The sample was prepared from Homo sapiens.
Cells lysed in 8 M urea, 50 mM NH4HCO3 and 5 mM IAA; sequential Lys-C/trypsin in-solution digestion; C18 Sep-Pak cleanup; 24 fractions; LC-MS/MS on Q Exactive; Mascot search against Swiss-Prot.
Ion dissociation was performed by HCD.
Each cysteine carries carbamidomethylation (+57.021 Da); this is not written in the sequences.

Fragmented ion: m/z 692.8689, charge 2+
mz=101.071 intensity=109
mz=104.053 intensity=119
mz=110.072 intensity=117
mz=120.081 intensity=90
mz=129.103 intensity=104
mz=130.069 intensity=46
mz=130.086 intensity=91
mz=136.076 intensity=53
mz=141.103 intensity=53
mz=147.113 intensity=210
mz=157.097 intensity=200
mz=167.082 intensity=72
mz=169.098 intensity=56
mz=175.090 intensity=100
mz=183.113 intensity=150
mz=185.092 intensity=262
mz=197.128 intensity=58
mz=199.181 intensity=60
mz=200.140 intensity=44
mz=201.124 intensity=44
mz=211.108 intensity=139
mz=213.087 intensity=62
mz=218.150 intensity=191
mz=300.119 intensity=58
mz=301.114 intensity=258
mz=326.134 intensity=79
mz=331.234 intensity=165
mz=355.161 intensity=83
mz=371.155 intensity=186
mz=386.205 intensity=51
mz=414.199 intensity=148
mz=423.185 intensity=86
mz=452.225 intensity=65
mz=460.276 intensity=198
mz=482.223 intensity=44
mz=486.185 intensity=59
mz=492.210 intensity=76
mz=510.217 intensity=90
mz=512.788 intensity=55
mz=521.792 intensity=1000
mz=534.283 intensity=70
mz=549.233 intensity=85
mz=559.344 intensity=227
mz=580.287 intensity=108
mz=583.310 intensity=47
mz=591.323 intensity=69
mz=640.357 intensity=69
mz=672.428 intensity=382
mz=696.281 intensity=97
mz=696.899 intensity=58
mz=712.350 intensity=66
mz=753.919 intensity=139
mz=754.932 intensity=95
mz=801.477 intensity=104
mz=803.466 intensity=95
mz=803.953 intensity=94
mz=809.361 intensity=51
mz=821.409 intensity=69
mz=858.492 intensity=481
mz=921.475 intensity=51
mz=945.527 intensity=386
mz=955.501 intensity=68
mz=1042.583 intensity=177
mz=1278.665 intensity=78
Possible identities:
- QVDPSGEIVELAK	firm, 99%
Mods: none
Molecular formula: C60H101N15O22
Calculated mass: 1383.7246 Da
Precursor error: -0.9 ppm
Intensity explained: 65%
Bonds covered: 10 of 12
What each peak is: a1 at 101.071; y1-H2O at 129.103; y1-NH3 at 130.086; y1 at 147.113; internal PS-CO at 157.097; internal PS-H2O at 167.082; internal PS at 185.092; a2 at 200.140; y2-NH3 at 201.124; b2-NH3 at 211.108; internal DP at 213.087; y2 at 218.150; internal DPS at 300.119; b3-NH3 at 326.134; y3 at 331.234; internal PSGE at 371.155; b4-NH3 at 423.185; y4 at 460.276; b5-NH3 at 510.217; y10-H2O²⁺ at 512.788; y10²⁺ at 521.792; y5 at 559.344; internal PSGEIV at 583.310; y6 at 672.428; b7-NH3 at 696.281; y7 at 801.477; b8-NH3 at 809.361; y8 at 858.492; y9 at 945.527; y10 at 1042.583